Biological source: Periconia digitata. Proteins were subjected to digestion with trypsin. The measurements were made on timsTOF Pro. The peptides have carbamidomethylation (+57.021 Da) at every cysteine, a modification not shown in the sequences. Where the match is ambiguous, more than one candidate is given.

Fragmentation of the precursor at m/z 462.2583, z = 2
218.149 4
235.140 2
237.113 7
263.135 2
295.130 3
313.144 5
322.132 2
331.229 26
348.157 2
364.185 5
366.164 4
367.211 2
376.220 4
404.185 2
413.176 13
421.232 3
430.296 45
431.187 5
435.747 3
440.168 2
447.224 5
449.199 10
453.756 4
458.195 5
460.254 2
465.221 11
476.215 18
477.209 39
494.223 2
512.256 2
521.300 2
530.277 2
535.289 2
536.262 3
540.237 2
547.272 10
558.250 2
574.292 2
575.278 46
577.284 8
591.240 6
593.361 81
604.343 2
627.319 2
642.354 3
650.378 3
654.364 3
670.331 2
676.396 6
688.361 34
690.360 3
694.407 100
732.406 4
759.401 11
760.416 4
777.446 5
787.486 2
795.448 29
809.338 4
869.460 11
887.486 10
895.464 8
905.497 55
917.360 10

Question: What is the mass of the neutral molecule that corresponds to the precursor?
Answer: With 1.00728 as the proton mass, (m/z − 1.00728) × 2 = 922.502 Da.

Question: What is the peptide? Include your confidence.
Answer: QTTYVLAK
Reliability: almost certain
Alternative assignments: none close

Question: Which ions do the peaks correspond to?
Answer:
y2 218.149
int YV-CO 235.140
int YV 263.135
b3-H2O 313.144
y3 331.229
int TYV 364.185
int TTY 366.164
int YVL 376.220
y4 430.296
prec-NH3(2+) 453.756
b4-H2O 476.215
b4 494.223
b5-H2O 575.278
y5 593.361
y6-H2O 676.396
b6-H2O 688.361
y6 694.407
b7-H2O 759.401
y7-H2O 777.446
y7 795.448

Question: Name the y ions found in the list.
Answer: y2, y3, y4, y5, y6 and y7.

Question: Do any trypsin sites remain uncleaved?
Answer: No.

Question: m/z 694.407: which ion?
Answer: The ion observed at m/z 694.407 is y6. It represents the last 6 residues (TYVLAK), charge 1+.